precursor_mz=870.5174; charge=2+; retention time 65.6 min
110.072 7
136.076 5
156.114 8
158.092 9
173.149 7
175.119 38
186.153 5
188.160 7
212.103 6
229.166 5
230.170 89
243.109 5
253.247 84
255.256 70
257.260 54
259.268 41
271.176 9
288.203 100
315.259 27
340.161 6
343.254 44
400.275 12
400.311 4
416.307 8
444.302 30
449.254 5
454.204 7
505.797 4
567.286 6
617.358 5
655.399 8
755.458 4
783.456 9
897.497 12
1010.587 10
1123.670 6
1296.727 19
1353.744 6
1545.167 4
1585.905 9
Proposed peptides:
* (tmt)-LTPNQNLILTDIR 90%
* (tmt)-LTPNQNIILTDIR 5%
I/L variants: identical fragment masses.
Chemical formula: C74[13C]4H135N20[15N]O23; Theoretical neutral mass: 1739.0144 Da; Precursor mass error: +3.3 ppm; Bonds covered: 9 of 12; Precursor neutral mass: 1739.020 Da
Marked peaks (best match): 158.09 [y1-NH3], 175.12 [y1], 212.10 [int. PN], 230.17 [intact tag], 243.11 [int. NQ], 271.18 [y2-NH3], 288.20 [y2], 315.26 [a1], 340.16 [int. PNQ], 343.25 [b1], 416.31 [a2], 444.30 [b2], 454.20 [int. PNQN], 567.29 [int. PNQNL], 617.36 [y5], 655.40 [b4], 755.46 [a5], 783.46 [b5], 897.50 [b6], 1010.59 [b7], 1123.67 [b8], 1296.73 [y11]

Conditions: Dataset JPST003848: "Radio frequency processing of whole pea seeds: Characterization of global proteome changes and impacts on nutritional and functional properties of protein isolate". Organism(s): Lathyrus oleraceus subsp. oleraceus. Sample conditions: material: seed protein isolate. Proteins were proteolysed with trypsin. Recorded on Q Exactive.